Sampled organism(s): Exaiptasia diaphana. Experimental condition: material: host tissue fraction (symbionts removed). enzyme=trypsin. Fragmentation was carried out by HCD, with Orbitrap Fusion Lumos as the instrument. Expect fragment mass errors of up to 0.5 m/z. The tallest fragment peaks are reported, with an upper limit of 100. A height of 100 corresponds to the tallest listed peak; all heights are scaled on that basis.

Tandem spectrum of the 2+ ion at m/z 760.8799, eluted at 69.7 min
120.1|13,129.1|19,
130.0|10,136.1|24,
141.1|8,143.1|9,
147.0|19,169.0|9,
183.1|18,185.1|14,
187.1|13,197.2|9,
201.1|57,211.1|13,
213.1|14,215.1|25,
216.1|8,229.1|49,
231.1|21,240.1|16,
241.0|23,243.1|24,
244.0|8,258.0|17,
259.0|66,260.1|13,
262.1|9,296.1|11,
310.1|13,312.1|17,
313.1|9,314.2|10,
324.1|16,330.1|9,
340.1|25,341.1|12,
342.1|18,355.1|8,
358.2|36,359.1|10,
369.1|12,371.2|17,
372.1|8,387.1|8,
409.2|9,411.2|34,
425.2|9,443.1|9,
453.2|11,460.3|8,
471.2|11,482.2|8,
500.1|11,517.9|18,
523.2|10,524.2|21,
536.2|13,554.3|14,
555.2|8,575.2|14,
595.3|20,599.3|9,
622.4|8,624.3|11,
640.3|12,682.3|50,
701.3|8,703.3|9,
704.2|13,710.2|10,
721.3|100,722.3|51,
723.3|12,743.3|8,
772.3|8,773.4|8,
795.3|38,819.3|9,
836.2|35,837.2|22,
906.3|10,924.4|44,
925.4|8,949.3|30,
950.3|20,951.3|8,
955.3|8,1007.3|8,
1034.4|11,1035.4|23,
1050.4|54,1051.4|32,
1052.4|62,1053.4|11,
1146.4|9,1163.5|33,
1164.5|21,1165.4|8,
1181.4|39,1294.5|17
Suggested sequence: EEVLTLDPTNFDK, probability 0.99
Modifications: none
Calculated monoisotopic mass: 1519.7406 Da
Share of listed intensity explained: 39%
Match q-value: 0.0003
Protein: protein disulfide-isomerase (A0A913Y074)
Position in protein: 144-156
Taxon: Exaiptasia diaphana
Matched peaks:
  120.1 F immonium
  147.0 y1+
  231.1 a2+
  241.0 b2-H2O+
  259.0 b2+
  262.1 y2+
  330.1 a3+
  340.1 b3-H2O+
  358.2 b3+
  359.1 b3+ 13C
  409.2 y3+
  443.1 a4+
  453.2 b4-H2O+
  471.2 b4+
  523.2 y4+
  554.3 b5-H2O+
  624.3 y5+
  703.3 y6-H2O+
  721.3 y6+
  722.3 y6+ 13C
  819.3 y7-NH3+
  836.2 y7+
  837.2 y7+ 13C
  949.3 y8+
  950.3 y8+ 13C
  1050.4 y9+
  1051.4 y9+ 13C
  1163.5 y10+
  1164.5 y10+ 13C